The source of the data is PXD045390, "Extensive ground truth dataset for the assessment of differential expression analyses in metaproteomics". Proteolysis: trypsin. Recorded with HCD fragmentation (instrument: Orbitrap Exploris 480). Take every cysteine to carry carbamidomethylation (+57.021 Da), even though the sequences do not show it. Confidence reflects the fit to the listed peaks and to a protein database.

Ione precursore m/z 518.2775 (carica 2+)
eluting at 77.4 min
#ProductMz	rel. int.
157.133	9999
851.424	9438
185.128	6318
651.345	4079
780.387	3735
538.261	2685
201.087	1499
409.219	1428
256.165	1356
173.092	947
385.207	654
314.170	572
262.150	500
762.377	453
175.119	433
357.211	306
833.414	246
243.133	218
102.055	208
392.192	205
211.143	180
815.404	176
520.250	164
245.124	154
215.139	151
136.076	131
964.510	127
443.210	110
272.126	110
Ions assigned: [(175.119, "y(1)"), (262.150, "y(2)"), (409.219, "y(3)"), (538.261, "y(4)"), (651.345, "y(5)"), (780.387, "y(6)"), (851.424, "y(7)"), (964.510, "y(8)"), (185.128, "b(2)"), (256.165, "b(3)"), (385.207, "b(4)"), (245.124, "y(2)-NH3"), (392.192, "y(3)-NH3"), (520.250, "y(4)-H2O"), (762.377, "y(6)-H2O"), (833.414, "y(7)-H2O"), (157.133, "a(2)"), (357.211, "a(4)"), (173.092, "int. AE-CO"), (201.087, "int. AE"), (215.139, "int. EL-CO"), (243.133, "int. EL"), (314.170, "int. LAE"), (443.210, "int. AELE"), (102.055, "immonium E")]
Possible identities:
#1 ALAELEFSR: 99%
Mods: none | Chemical formula: C46H74N12O15 | Theoretical neutral mass: 1034.5397 Da | Intensity explained: 99% | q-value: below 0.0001 | Neutral mass: 1034.540 Da